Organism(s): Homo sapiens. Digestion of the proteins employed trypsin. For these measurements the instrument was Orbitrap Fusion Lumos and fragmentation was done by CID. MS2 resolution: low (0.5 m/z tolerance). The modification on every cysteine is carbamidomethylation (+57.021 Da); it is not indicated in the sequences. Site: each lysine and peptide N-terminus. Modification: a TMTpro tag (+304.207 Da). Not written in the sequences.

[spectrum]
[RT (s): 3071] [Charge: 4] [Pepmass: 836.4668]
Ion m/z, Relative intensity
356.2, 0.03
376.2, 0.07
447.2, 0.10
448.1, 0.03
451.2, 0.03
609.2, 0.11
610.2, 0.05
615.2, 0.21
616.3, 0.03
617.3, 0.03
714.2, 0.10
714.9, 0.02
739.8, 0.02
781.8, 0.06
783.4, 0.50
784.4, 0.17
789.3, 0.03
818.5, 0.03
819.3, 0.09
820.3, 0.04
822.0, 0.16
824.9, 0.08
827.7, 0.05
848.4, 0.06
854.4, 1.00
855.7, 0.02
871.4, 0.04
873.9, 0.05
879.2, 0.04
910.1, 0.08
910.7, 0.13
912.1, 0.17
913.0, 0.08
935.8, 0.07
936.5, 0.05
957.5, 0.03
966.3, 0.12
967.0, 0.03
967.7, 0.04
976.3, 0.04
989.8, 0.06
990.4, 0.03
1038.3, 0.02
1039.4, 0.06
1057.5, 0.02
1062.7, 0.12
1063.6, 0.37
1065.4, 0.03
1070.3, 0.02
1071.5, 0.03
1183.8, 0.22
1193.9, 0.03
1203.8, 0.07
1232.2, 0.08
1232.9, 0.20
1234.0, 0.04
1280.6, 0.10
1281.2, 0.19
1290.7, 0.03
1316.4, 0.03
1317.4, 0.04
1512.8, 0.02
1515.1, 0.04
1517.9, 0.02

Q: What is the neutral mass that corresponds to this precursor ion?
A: The expression (m/z − 1.00728) × 4 evaluates to 3341.838 Da.

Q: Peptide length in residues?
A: Length: 23 residues.

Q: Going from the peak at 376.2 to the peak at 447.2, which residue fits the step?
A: The interval measures 71.0 and matches alanine (A), residue mass 71.0.

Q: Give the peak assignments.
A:
376.2: b1
447.2: b2
448.1: b2 M+1
451.2: y1
609.2: y3
610.2: y3 M+1
615.2: b4
616.3: b4 M+1
714.2: y13(3+)
783.4: b6
784.4: b6 M+1
822.0: y16(3+)
824.9: b18(3+)
854.4: y17(3+)
871.4: y5
912.1: b20(3+)
957.5: y11(2+)
966.3: y21(3+)
1183.8: y15(2+)
1232.2: y16(2+)
1280.6: y17(2+)
1316.4: y18(2+)

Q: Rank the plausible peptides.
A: AAPAPAPPPEPERPKEVEFDASK, confident, 99%